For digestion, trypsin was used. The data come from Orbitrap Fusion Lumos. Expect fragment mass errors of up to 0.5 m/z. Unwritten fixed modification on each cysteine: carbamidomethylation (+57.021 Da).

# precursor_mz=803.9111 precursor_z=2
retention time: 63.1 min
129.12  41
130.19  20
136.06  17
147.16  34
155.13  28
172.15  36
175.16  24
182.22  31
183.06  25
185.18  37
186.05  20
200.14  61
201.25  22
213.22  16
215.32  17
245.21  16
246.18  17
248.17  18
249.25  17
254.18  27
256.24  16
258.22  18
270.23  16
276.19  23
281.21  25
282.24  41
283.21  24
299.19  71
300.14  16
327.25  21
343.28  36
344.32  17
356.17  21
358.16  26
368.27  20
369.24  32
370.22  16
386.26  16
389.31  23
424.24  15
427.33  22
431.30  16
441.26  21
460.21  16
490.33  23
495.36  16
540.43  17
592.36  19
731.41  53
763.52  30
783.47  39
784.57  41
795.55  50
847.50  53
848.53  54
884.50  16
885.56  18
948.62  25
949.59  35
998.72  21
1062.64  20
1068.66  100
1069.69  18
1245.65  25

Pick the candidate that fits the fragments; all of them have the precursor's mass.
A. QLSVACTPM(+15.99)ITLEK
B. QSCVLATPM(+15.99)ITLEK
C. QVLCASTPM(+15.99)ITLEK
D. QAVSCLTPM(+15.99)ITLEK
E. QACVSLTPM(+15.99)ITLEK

D

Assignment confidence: 0.99
Assignments: 129.12 -> y1-H2O, 147.16 -> y1, 172.15 -> a2, 200.14 -> b2, 258.22 -> y2-H2O, 276.19 -> y2, 281.21 -> b3-H2O, 282.24 -> b3-NH3, 299.19 -> b3, 358.16 -> a4, 368.27 -> b4-H2O, 369.24 -> b4-NH3, 386.26 -> b4, 389.31 -> y3, 424.24 -> y7^2, 490.33 -> y4, 847.50 -> y7, 948.62 -> y8